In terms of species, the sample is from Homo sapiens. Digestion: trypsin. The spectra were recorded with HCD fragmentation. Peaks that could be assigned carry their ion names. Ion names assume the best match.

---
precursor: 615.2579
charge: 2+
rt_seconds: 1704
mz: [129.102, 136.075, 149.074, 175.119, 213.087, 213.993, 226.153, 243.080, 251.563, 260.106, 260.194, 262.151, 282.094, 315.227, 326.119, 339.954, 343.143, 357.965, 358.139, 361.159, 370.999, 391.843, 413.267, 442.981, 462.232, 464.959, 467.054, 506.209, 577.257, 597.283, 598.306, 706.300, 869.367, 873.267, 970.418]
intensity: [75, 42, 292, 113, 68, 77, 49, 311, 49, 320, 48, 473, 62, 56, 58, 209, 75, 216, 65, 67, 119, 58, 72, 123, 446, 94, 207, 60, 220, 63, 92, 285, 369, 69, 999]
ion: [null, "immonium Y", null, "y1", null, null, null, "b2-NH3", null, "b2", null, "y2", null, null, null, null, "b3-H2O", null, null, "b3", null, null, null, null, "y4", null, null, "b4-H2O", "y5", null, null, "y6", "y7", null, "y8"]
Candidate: MQTYQ[+0.9840]DAESR
Conf.: firm, 99%
Mods: deamidation on Q5; Molecular formula: C49H76N14O21S; Matched intensity: 63%; Bond coverage: 7 of 9; Protein match: 5'-nucleotidase domain-containing protein 2 (NT5DC2, Q9H857); Position in protein: 411-420; Protein's organism: Homo sapiens